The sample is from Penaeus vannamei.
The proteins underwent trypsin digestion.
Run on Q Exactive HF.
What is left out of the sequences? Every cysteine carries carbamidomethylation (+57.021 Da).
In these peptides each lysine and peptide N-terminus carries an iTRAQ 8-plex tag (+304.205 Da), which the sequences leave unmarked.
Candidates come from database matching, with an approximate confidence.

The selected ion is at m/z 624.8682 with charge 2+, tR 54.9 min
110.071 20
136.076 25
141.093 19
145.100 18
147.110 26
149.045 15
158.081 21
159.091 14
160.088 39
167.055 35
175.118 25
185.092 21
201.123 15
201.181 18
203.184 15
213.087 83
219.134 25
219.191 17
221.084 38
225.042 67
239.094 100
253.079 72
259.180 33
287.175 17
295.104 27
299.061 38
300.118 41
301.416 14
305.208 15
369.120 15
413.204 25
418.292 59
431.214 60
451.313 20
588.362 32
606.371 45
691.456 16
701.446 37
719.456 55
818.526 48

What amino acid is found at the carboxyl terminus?
Leucine or isoleucine, L/I.

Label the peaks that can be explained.
- y2, 219.134
- y4, 431.214
- b1, 418.292
- b3, 606.371
- b4, 719.456
- b5, 818.526
- y2-H2O, 201.123
- y4-H2O, 413.204
- b3-H2O, 588.362
- b4-H2O, 701.446
- PDS internal, 300.118

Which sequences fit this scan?
ITSLVPDSL [0.99]

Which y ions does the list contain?
y2 and y4.

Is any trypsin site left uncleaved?
Zero.

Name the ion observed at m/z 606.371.
Ion b3 is the peak at m/z 606.371: the first 3 residues (ITS), charge 1+.

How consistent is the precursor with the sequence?
Theoretical m/z = 624.8713, thus error = -4.9 ppm.